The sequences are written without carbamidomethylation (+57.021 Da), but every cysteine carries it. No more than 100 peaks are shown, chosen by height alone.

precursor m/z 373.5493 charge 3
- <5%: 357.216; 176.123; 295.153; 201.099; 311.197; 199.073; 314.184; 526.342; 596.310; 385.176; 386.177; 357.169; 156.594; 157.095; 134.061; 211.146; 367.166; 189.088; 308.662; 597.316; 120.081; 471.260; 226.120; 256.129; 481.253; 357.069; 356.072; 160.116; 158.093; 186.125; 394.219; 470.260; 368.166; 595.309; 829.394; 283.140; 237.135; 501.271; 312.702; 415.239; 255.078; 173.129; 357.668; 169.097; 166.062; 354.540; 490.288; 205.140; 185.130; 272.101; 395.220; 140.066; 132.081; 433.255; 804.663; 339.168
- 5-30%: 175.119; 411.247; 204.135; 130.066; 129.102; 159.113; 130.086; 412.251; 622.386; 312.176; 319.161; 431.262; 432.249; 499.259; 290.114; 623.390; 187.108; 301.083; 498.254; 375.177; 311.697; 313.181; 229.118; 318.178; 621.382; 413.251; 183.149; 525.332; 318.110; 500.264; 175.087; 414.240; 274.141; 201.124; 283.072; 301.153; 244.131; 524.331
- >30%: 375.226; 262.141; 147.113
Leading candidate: SVSE[-18.0106]LPIVHR
Posterior probability: 55%
Could also be: SVS[-18.0106]ELPIVHR 25%; S[-18.0106]VSELPIVHR 5%
Positional isomers that this scan does not fully resolve.
Observed mass: 1117.626 Da
Ion assignments, assuming the first: 175.119: y1, 312.176: y2, 156.594: y2++, 411.247: y3, 524.331: y4, 621.382: y5, 311.197: y5++, 187.108: b2, 274.141: b3, 385.176: b4, 498.254: b5, 595.309: b6, 158.093: y1-NH3, 295.153: y2-NH3, 394.219: y3-NH3, 169.097: b2-H2O, 256.129: b3-H2O, 367.166: b4-H2O, 159.113: a2, 470.260: a5, 160.116: a2 13C, 176.123: y1 13C

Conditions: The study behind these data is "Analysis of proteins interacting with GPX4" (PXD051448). The biological material was derived from Homo sapiens. Conditions of this sample: strain: A375; material: cell lysate; genotype: overexpression of Flag-GPX4; extract: anti-Flag immunoprecipitation. Digestion: trypsin. Instrument: LTQ Orbitrap, HCD.